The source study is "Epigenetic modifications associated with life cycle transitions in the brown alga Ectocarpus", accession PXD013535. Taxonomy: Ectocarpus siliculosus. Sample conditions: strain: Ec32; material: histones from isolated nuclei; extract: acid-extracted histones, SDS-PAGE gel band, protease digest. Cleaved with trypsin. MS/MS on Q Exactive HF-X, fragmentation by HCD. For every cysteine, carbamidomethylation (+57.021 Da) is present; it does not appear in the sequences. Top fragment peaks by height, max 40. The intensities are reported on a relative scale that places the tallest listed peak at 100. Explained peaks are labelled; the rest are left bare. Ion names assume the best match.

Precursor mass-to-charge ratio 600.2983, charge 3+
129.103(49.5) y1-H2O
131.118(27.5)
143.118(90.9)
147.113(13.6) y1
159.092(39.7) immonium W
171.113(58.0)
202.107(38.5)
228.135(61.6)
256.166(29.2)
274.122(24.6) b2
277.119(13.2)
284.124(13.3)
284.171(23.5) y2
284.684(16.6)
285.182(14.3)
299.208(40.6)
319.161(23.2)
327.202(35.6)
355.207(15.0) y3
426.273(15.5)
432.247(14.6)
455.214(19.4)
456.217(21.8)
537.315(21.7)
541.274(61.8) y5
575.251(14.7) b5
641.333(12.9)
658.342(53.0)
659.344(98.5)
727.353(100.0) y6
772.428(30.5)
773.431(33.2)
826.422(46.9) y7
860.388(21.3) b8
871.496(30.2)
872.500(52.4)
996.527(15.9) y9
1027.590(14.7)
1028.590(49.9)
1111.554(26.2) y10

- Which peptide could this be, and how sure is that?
  ICATEIDGLVWGEAHK
ID confidence: confident, 99%
Runners-up: -

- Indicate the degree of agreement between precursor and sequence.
  m/z calculated: 600.2979. Resulting error: +0.6 ppm.

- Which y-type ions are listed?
  y1, y2, y3, y5, y6, y7, y9 and y10.